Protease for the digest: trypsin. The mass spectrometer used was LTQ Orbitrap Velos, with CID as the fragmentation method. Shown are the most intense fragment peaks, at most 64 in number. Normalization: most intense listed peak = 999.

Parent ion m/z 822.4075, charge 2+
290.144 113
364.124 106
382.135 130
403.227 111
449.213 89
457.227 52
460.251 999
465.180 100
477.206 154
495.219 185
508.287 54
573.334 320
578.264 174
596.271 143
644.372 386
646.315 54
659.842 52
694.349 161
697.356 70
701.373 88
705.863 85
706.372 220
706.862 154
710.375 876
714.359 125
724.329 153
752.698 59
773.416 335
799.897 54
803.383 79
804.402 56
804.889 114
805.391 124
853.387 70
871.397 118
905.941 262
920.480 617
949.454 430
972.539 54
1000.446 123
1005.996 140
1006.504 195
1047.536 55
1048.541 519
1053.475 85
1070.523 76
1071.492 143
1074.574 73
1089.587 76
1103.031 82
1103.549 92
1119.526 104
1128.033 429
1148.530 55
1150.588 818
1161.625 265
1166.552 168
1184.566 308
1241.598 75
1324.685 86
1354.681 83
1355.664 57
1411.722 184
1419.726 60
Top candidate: TMSYLQFEALGLDR
Conf.: very strong
Modifications: none
Molecular formula: C73H114N18O23S
Theoretical neutral mass: 1642.8025 Da
Precursor error: -1.2 ppm
Intensity explained: 50%
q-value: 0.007
Peak annotations: 290.144 y2, 403.227 y3, 460.251 y4, 465.180 b4-H2O, 573.334 y5, 578.264 b5-H2O, 596.271 b5, 644.372 y6, 697.356 y12-H2O²⁺, 706.372 y12²⁺, 724.329 b6, 773.416 y7, 853.387 b7-H2O, 871.397 b7, 920.480 y8, 1000.446 b8, 1048.541 y9, 1053.475 b9-H2O, 1071.492 b9, 1161.625 y10, 1166.552 b10-H2O, 1184.566 b10, 1241.598 b11, 1324.685 y11, 1354.681 b12, 1411.722 y12